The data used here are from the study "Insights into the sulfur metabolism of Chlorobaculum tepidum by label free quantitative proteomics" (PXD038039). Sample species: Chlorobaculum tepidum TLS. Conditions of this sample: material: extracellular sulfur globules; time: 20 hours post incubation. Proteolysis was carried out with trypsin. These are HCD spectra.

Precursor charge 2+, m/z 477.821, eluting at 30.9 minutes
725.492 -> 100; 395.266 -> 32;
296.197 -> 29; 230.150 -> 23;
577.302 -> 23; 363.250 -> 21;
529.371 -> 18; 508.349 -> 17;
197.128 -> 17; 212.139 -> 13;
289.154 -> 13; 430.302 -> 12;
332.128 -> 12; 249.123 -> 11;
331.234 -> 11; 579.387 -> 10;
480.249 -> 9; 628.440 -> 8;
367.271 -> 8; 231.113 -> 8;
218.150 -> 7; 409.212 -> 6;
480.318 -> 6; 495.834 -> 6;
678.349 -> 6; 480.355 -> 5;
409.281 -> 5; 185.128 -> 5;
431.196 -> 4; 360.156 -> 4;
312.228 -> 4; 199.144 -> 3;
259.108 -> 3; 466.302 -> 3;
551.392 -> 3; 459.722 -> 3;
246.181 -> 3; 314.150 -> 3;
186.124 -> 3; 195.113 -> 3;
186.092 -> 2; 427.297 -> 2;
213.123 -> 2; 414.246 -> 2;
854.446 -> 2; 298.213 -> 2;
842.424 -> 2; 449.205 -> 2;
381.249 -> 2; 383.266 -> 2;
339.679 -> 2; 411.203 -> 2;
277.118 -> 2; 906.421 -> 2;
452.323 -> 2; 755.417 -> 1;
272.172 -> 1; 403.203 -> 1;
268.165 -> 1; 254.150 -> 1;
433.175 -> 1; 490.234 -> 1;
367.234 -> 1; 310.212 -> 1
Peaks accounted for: y2 +AK 218.150, y3 +L 331.234, y4 +V 430.302, y5 +V 529.371, y6 +V 628.440, y7 +P 725.492, y7++ 363.250, y8++ +K 427.297, b2 +TK 230.150, b2-H2O 212.139, b2-NH3 213.123, int(LA) 185.128, int(PV) 197.128, int(VV) 199.144, int(PVV) 296.197, int(VVV) 298.213, int(VVL) 312.228, int(VVLA) 383.266, int(PVVV) 395.266, int(PVVVL) 508.349, int(PVVVLA) 579.387
Likeliest peptide: TKPVVVLAK
ID confidence: 0.99
Intensity explained: 65%; Protein match: Transketolase, N-terminal subunit (CT0963, Q8KDT1); Protein positions: 250-258; Taxon: Chlorobaculum tepidum; Precursor neutral mass: 953.627 Da; Order not fixed by the main ion series: A8-K9